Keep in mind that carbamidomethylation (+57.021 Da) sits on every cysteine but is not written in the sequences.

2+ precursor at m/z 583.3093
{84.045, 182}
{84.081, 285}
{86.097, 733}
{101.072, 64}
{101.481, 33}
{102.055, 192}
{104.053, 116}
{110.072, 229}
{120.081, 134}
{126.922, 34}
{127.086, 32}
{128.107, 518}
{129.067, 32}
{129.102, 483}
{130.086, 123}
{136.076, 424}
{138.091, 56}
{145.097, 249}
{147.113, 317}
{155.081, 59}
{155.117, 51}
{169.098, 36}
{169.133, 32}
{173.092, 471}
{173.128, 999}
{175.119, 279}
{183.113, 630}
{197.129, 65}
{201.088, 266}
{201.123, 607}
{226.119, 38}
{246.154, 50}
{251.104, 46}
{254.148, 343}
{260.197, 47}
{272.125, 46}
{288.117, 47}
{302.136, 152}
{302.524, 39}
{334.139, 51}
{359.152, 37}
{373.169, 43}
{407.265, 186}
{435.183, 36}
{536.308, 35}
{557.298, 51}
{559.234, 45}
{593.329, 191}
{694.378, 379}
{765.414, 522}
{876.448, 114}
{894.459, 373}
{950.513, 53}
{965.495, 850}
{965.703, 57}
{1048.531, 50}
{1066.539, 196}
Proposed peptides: {"VTAEATGEFLK": 0.99}
Elemental formula: C52H84N12O18
Calculated mass: 1164.6027 Da
Matched intensity: 79%
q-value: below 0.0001
Observed mass: 1164.604 Da
Order taken from the database: none
Interpreted peaks: 173.13 a2; 965.50 y9; 86.10 immonium L/I; 183.11 b2-H2O; 201.12 b2; 765.41 y7; 129.10 y1-H2O; 173.09 internal-TA; 694.38 y6; 894.46 y8; 254.15 b3-H2O; 147.11 y1; 84.08 immonium K-NH3; 201.09 internal-AE; 145.10 internal-TA-CO; 1066.54 y10; 102.06 immonium E; 593.33 y5; 407.27 y3; 84.05 immonium E-H2O; 302.14 internal-TAE; 120.08 immonium F; 130.09 y1-NH3; 876.45 y8-H2O; 155.08 internal-TA-H2O; 334.14 internal-GEF; 1048.53 y10-H2O; 260.20 y2; 288.12 internal-TGE; 272.13 internal-AEA; 373.17 internal-TAEA; 536.31 y4

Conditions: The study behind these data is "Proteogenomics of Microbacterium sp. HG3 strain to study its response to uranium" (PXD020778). Biological source: Microbacterium sp. Conditions of this sample: strain: HG3. Digestion protease: trypsin. Instrument | Q Exactive HF.